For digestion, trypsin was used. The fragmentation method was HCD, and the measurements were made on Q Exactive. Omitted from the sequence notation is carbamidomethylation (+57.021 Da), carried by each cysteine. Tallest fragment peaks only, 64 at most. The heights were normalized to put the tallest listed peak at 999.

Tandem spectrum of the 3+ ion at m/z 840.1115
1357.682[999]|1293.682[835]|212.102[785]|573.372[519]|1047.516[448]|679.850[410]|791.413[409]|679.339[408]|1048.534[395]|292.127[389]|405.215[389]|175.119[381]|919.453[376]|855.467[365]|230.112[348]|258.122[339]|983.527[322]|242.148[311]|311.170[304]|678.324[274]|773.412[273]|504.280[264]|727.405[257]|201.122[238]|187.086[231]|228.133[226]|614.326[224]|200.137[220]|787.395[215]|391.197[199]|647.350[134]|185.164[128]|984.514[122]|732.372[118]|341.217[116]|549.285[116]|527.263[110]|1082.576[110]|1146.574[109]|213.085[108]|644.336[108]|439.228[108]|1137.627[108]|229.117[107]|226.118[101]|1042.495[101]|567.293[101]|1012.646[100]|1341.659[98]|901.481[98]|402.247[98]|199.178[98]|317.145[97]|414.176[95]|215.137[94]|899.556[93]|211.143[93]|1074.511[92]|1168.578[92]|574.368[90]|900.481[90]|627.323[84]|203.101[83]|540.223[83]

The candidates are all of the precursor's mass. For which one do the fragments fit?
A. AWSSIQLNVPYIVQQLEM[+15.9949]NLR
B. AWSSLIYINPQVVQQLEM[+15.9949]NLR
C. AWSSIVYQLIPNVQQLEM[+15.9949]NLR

Option C: AWSSIVYQLIPNVQQLEM[+15.9949]NLR. Matches (b and y ions) = 9 for A, 10 for B and 13 for C.

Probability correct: 0.99
Fragment ions:
175.12 → y1
258.12 → b2
311.17 → int PNV
391.20 → int VYQ
402.25 → y3
405.22 → int YQL
414.18 → b4-H2O
439.23 → int PNVQ
504.28 → int IVYQ
527.26 → b5-H2O
549.29 → y4
614.33 → y5-CH4SO
644.34 → b6
647.35 → y11-CH4SO^2
678.32 → y5
679.34 → y11^2
727.41 → y6-CH4SO
773.41 → y6-H2O
791.41 → y6
855.47 → y7-CH4SO
919.45 → y7
983.53 → y8-CH4SO
1047.52 → y8
1048.53 → b9
1146.57 → y9
1293.68 → y11-CH4SO
1357.68 → y11